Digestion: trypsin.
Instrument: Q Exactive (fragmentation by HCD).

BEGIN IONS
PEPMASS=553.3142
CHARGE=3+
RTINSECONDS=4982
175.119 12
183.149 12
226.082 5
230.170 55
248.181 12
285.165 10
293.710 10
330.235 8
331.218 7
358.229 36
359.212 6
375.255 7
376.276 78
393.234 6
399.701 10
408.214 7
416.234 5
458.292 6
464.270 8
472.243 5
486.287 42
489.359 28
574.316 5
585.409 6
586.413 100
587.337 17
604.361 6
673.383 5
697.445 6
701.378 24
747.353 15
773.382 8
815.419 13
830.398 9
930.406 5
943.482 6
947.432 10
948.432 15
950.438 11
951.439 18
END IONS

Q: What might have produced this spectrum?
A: (tmt)-QQTNNQEPIK(tmt)
Posterior probability: 99%

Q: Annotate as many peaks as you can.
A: 376.276 -> y1 +K(tmt) | 489.359 -> y2 +I | 586.413 -> y3 +P | 293.710 -> y3(2+) | 358.229 -> b1 +(tmt)-Q | 486.287 -> b2 +Q | 587.337 -> b3 +T | 701.378 -> b4 +N | 815.419 -> b5 +N | 943.482 -> b6 +Q | 697.445 -> y4-18 | 330.235 -> a1 | 458.292 -> a2 | 673.383 -> a4 | 230.170 -> cleaved tag

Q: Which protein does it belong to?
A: V-set and immunoglobulin domain-containing protein 4 (VSIG4, Q9Y279), residues 180 to 189.